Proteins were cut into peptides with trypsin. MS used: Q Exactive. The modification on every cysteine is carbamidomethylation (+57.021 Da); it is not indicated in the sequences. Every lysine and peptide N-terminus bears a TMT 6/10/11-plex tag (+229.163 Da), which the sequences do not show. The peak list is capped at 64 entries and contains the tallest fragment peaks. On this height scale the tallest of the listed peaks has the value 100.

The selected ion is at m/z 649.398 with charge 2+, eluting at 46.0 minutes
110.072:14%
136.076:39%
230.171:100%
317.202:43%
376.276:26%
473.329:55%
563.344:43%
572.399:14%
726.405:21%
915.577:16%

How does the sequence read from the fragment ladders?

Precursor at m/z 649.398 and 2+, hence neutral mass 1296.781 Da.

y ions, from the C-terminus, starting at water plus a proton (19.018):
y1 376.276: +357.258 = K(+229.16)
y2 473.329: +97.053 = P
y3 572.399: +99.070 = V
From: last y ion; to: whole peptide (MH+); difference: 725.39 = an unread stretch

The b-ion series, read from the N-terminus, with a start of 1.007 (one proton):
b1 317.202: +316.195 = S with the terminal +229.16
b3 563.344: +246.142 = a gap that could be F + V
b4 726.405: +163.061 = Y
Mass difference, last b ion to MH+ minus H2O: 553.37 = an unread stretch

These steps get as far as S[246.142 Da]YVPK, leaving the gaps open.

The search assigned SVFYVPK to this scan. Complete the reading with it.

246.142 = VF (calculated 246.137)
Whole peptide: calculated 1296.785 Da, measured 1296.781.

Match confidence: 0.99
Assigned peaks: {"immonium Y": 136.08, "cleaved tag": 230.17, "b1": 317.20, "y1": 376.28, "y2": 473.33, "b3": 563.34, "y3": 572.40, "b4": 726.41}